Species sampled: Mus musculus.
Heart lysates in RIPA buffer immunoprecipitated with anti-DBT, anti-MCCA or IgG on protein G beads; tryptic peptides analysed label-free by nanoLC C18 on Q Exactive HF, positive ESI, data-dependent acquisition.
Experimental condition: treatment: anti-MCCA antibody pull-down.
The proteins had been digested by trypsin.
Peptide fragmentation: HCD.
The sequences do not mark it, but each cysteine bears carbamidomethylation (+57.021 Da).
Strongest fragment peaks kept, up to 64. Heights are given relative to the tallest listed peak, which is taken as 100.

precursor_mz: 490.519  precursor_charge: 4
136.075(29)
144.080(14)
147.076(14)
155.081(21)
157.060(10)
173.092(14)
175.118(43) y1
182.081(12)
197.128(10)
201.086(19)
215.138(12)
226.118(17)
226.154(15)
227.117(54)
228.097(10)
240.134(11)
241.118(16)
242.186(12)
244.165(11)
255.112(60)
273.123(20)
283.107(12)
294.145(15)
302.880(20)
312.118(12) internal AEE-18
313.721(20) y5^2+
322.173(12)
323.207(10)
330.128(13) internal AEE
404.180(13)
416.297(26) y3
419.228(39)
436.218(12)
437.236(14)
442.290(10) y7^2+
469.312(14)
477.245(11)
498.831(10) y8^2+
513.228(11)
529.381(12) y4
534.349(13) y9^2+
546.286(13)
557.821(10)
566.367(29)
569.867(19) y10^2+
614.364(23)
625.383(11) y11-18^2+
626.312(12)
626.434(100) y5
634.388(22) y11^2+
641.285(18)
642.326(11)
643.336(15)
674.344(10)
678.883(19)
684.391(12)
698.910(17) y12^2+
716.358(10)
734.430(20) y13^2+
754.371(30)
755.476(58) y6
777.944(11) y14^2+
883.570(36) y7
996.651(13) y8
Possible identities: {"[+42.0106]-QFSSAEEAALKEPIIKR": "80%", "anything else": "20%"}
Measured neutral mass: 1958.047 Da